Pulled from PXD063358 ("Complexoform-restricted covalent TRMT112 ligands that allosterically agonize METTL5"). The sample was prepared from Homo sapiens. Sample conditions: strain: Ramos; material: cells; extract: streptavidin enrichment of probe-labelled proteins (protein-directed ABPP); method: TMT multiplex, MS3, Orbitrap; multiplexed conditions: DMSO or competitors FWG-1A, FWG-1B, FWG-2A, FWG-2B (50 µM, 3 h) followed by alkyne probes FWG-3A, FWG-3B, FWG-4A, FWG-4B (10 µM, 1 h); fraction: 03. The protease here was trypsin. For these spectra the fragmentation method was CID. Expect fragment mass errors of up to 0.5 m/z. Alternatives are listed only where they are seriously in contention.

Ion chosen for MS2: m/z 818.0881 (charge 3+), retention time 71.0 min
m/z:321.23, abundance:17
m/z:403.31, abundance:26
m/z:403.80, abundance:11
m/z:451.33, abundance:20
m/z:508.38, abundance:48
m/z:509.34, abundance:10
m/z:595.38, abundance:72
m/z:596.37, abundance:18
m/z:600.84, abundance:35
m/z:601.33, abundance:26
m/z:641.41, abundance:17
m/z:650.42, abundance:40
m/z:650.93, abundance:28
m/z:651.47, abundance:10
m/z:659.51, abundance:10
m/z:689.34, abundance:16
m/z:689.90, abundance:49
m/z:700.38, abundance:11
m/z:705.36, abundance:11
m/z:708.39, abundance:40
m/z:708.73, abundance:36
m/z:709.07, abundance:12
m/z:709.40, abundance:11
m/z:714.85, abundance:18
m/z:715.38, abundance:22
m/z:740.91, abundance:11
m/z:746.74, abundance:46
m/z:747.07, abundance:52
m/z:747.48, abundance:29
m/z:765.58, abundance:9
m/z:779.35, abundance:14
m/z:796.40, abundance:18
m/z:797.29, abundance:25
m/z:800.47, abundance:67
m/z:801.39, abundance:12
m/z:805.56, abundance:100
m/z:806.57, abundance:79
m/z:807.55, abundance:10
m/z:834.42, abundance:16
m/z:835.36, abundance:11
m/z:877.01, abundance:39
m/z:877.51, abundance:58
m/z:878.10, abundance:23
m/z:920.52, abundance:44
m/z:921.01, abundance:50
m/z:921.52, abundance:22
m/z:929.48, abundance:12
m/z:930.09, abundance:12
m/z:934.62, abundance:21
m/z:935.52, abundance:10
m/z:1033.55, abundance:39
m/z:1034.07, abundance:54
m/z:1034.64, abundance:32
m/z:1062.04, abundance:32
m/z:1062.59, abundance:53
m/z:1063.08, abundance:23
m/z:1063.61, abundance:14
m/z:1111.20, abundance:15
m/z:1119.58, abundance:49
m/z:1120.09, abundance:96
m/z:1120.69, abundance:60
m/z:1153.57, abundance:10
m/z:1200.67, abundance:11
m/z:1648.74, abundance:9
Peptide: TLDGPESNPLEVHEEPLSGK(tmtpro) (confident)
PTMs: a TMTpro tag on K20
Intensity explained: 45%
Bond coverage: 15 of 19
From protein: Raftlin (RFTN1, Q14699)
Taxon: Homo sapiens
Assignments:
y5^2	403.31
y1	451.33
y2	508.38
y2 isotope	509.34
y3	595.38
y3 isotope	596.37
y8^2	600.84
y9^2	650.42
b7	700.38
y4	708.39
y17^3	708.73
y10^2	715.38
y18^3	747.07
b8-18	796.40
b8-17	797.29
y5	805.56
y13^2	877.01
y14^2	920.52
b17^2	929.48
y6	934.62
y6 isotope	935.52
y16^2	1033.55
y17^2	1062.04
y7	1063.61
y18^2	1119.58
b11	1153.57
y8	1200.67